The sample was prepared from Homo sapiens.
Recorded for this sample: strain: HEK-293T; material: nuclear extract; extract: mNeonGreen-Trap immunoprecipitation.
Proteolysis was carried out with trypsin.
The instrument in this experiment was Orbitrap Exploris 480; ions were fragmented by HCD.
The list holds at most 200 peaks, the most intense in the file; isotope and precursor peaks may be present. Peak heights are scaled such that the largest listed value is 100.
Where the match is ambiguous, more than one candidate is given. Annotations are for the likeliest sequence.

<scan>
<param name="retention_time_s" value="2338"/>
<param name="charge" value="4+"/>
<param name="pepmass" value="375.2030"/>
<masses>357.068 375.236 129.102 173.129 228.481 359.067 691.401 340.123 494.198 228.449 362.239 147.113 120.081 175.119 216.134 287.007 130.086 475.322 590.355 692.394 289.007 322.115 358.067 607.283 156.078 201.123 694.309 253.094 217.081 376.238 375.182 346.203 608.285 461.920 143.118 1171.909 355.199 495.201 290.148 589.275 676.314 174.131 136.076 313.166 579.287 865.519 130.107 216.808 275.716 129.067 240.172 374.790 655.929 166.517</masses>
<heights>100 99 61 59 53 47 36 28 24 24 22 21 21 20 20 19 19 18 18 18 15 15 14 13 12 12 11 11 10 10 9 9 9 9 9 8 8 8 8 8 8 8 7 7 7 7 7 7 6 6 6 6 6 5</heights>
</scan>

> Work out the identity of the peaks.
y1-18 at 129.102; y1-17 at 130.086; y1-18+i at 130.107; y1 at 147.113; b3-18 at 322.115; b3 at 340.123; y6^2 at 346.203; internal PGIS at 355.199; y3 at 362.239; y4 at 475.322; b5 at 494.198; b5+i at 495.201; a6 at 579.287; b6-18 at 589.275; y5 at 590.355; b6 at 607.283; b6+i at 608.285; b7-18 at 676.314; y6 at 691.401; b7 at 694.309

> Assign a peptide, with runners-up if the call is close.
SDHPGISITDLSKK
P(correct): 99%

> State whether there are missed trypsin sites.
Count: 1. Location: after K13.

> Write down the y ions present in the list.
y1, y3, y4, y5 and y6.